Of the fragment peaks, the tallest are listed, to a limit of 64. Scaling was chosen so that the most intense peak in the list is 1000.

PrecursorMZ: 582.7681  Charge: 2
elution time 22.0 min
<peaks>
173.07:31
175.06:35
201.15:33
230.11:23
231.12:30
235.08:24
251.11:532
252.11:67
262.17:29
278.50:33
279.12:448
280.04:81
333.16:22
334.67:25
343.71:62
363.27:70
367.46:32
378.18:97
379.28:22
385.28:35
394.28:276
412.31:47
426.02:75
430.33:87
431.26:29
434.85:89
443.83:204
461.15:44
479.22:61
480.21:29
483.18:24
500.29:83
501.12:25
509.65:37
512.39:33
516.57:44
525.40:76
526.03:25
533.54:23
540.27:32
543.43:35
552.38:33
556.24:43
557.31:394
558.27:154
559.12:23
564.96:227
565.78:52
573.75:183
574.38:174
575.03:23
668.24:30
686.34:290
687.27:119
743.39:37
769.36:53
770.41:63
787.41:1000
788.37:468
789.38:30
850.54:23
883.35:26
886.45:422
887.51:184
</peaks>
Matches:
1. DYVTEGHTSR - confident
PTMs: none
Mass error: +0.8 ppm
Neutral mass: 1163.522 Da
Peak identities:
<peaks>
173.07:31 [unknown]
175.06:35 [y1]
201.15:33 [unknown]
230.11:23 [unknown]
231.12:30 [unknown]
235.08:24 [unknown]
251.11:532 [a2]
252.11:67 [unknown]
262.17:29 [y2]
278.50:33 [unknown]
279.12:448 [b2]
280.04:81 [unknown]
333.16:22 [unknown]
334.67:25 [unknown]
343.71:62 [y6 2+]
363.27:70 [y3]
367.46:32 [unknown]
378.18:97 [b3]
379.28:22 [b3 M+1]
385.28:35 [unknown]
394.28:276 [y7 2+]
412.31:47 [unknown]
426.02:75 [unknown]
430.33:87 [unknown]
431.26:29 [unknown]
434.85:89 [y8-H2O 2+]
443.83:204 [y8 2+]
461.15:44 [b4-H2O]
479.22:61 [b4]
480.21:29 [unknown]
483.18:24 [unknown]
500.29:83 [y4]
501.12:25 [y4 M+1]
509.65:37 [unknown]
512.39:33 [unknown]
516.57:44 [unknown]
525.40:76 [unknown]
526.03:25 [unknown]
533.54:23 [unknown]
540.27:32 [y5-NH3]
543.43:35 [unknown]
552.38:33 [unknown]
556.24:43 [unknown]
557.31:394 [y5]
558.27:154 [y5 M+1]
559.12:23 [unknown]
564.96:227 [unknown]
565.78:52 [unknown]
573.75:183 [precursor-H2O 2+]
574.38:174 [unknown]
575.03:23 [unknown]
668.24:30 [y6-H2O]
686.34:290 [y6]
687.27:119 [y6 M+1]
743.39:37 [unknown]
769.36:53 [y7-H2O]
770.41:63 [y7-NH3]
787.41:1000 [y7]
788.37:468 [y7 M+1]
789.38:30 [unknown]
850.54:23 [unknown]
883.35:26 [unknown]
886.45:422 [y8]
887.51:184 [y8 M+1]
</peaks>

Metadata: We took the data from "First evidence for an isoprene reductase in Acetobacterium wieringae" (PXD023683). Sample conditions: organism: enrichment culture (Acetobacterium wieringae and Comamonas sp.); material: cells; medium: H2/bicarbonate minimal medium; treatment: no isoprene; time: 10 days. Proteolytic enzyme: trypsin. Mass spectrometer: Orbitrap Fusion Lumos. Fragmentation method: HCD. Fragment masses are of low resolution, good to about 0.5 m/z.